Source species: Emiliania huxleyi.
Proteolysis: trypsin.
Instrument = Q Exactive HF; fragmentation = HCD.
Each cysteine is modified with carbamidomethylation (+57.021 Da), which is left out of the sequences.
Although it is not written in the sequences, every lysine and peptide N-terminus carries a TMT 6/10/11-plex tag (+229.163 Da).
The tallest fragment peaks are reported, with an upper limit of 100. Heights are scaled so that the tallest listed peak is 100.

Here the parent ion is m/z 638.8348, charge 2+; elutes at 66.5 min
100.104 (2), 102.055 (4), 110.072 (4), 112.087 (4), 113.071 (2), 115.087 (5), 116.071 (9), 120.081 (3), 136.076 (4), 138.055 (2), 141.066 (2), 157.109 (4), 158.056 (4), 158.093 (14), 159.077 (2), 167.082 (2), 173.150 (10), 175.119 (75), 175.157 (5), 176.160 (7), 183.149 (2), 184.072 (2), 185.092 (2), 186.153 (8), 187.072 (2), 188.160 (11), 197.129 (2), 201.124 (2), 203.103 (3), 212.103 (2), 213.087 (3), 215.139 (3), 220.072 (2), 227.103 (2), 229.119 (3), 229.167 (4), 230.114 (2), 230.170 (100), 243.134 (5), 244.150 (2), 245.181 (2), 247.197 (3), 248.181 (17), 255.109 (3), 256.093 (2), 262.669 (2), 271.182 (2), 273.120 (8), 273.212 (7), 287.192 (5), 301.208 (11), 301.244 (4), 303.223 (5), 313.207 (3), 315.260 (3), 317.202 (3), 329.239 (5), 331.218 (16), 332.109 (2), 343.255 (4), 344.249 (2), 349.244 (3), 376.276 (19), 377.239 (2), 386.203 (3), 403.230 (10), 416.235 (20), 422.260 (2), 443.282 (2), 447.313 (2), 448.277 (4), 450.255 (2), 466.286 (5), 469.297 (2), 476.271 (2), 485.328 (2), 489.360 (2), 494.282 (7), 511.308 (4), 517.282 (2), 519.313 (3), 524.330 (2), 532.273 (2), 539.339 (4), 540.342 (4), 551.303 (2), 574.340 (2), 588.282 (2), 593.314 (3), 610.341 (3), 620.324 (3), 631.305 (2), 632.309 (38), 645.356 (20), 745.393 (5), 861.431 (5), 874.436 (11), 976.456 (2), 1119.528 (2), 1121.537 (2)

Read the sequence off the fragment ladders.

Taking the precursor at m/z 638.8348 with its charge of 2+, we get a neutral mass of 1275.655 Da.

Reading from the C-terminal end, the y series starts at water plus a proton (19.018):
y1 175.119: +156.101 = R
y3 403.230: +228.111 = possibly D + L/I, or E + V, or M + P (order not shown)
y4 532.273: +129.043 = E
y5 645.356: +113.083 = L/I
y7 861.431: +216.075 = possibly D + T, or E + S (order not shown)
y8 976.456: +115.025 = D
Last y ion to MH+: 300.21 = A with the terminal +229.16

The b series goes from the N-terminus, and its starting value is a proton (1.007):
b1 301.208: +300.201 = A with the terminal +229.16
b2 416.235: +115.027 = D
b3 517.282: +101.047 = T
b4 632.309: +115.027 = D
b5 745.393: +113.084 = L/I
b6 874.436: +129.043 = E
Subtract the last b ion from the whole peptide (MH+, less water): 384.22 = unidentified residues

These steps get as far as ADTDLE(228.111 Da)R, leaving the gaps open. Each L may be isoleucine.

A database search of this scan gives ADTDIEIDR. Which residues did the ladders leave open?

ID accounts for the 228.111 gap (calc. 228.111).
Total: 1275.651 Da calculated, 1275.655 Da from the precursor.

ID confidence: 99%
Fragment matches:
mz,ion
230.17,intact tag
175.12,y1
632.31,b4
416.24,b2
645.36,y5
158.09,y1-NH3
874.44,b6
301.21,b1
403.23,y3
273.12,y2-NH3
273.21,a1
861.43,y7
745.39,b5
112.09,imm. R-NH3
157.11,y1-H2O
102.06,imm. E
386.20,y3-NH3
517.28,b3
976.46,y8
332.11,int. DTD
532.27,y4